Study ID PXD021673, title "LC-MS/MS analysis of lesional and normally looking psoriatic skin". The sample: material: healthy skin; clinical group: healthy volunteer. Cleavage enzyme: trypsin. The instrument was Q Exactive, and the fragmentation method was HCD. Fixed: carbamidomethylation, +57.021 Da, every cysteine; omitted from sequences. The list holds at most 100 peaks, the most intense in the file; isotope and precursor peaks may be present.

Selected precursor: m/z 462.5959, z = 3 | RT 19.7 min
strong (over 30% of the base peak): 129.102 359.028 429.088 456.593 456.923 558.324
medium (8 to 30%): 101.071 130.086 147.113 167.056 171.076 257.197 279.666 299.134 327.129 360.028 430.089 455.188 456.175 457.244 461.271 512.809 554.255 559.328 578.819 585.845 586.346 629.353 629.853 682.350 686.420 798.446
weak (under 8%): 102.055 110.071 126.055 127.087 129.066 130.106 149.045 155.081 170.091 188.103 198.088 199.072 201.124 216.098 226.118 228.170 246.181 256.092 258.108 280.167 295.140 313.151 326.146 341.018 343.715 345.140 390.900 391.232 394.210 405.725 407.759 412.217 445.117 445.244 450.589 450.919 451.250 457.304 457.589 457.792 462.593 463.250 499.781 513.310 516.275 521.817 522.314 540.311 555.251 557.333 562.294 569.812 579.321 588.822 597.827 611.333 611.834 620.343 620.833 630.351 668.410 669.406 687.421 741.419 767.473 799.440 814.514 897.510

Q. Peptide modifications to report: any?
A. Modifications to report: none.

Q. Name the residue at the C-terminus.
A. K = lysine.

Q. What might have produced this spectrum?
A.
1. KTSATVGPKAPSGGK, 0.99

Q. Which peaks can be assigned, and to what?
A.
y1-H2O: 129.102
y1-NH3: 130.086
y1-H2O M+1: 130.106
y1: 147.113
int. PSGG: 299.134
int. APSG: 313.151
y5: 445.244
parent-H2O^3: 456.593
parent-NH3^3: 456.923
parent^3: 462.593
y11^2: 499.781
y6: 516.275
y13-H2O^2: 569.812
y13^2: 578.819
y13^2 M+1: 579.321
b14-H2O^2: 611.333
b14-H2O^2 M+1: 611.834
b14^2: 620.343
y14-NH3^2: 620.833
y14^2: 629.353
y14^2 M+1: 629.853
y14^2 M+2: 630.351
y8: 741.419
y9: 798.446
y10: 897.510

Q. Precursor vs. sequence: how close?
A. A theoretical m/z of 462.5964 puts the error at -1.1 ppm.

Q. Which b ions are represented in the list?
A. b14.

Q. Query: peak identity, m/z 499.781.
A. That peak, m/z 499.781, is y11^2: the last 11 residues (TVGPKAPSGGK), charge 2+.